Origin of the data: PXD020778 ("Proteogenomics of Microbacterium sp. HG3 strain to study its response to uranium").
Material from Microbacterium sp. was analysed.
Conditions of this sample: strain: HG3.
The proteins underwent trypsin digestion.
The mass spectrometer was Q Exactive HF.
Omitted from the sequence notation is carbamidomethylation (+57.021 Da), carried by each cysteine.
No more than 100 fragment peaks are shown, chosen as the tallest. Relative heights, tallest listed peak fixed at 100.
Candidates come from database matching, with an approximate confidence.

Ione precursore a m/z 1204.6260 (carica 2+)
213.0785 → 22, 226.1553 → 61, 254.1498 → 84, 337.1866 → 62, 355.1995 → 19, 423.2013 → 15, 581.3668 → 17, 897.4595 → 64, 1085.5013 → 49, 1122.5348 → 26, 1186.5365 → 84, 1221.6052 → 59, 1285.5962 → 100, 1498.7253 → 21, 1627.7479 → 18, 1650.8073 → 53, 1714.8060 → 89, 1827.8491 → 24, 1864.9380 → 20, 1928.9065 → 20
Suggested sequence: LLPGVTLSENVVTYEEQIM[Oxidation]TR - 90%
Matched intensity: 69%; Protein: Dihydrolipoyl dehydrogenase (lpdA, A0ACD4B9U1); Residues: 148-168
Annotation: 254.15: internal PGV; 355.20: internal PGVT; 423.20: y3; 581.37: b6; 1085.50: y8; 1122.53: y9-CH4SO; 1186.54: y9; 1221.61: y10-CH4SO; 1285.60: y10; 1498.73: y12; 1627.75: y13; 1714.81: y14; 1827.85: y15; 1928.91: y16